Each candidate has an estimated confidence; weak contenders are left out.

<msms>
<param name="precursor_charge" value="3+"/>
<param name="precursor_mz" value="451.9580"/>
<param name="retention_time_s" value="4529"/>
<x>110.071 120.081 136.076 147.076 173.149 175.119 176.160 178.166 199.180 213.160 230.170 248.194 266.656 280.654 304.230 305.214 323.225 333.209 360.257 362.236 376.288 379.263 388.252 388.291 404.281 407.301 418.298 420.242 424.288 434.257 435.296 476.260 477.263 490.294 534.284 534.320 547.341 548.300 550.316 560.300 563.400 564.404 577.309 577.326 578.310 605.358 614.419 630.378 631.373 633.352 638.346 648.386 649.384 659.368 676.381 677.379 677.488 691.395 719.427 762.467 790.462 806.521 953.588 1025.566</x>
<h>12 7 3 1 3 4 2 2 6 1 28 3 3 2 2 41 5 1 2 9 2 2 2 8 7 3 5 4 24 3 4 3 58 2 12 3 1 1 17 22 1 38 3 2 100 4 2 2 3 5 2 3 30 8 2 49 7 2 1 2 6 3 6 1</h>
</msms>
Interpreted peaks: y2 +LK(+304.21) 564.404, y3 +L 677.488, b1 +(+304.21)-G 362.236, b2 +D 477.263, b3 +T 578.310, b4 +V 677.379, b5 +L 790.462, b3-H2O 560.300, b4-H2O 659.368, a3 550.316, a4 649.384, a5 762.467, internal VL 213.160, intact tag 305.214
Shortlist:
* (+304.21)-GDTVLLK(+304.21) [90%]
Modifications: a TMTpro tag on the N-terminus and a TMTpro tag on K7 | Theoretical neutral mass: 1352.8524 Da | Precursor mass error: -0.2 ppm | Bonds covered: 5 of 6

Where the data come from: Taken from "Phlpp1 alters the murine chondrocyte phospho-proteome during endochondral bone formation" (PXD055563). The sample was sourced from Mus musculus. The proteins were cleaved with trypsin. MS used: Orbitrap Fusion Lumos.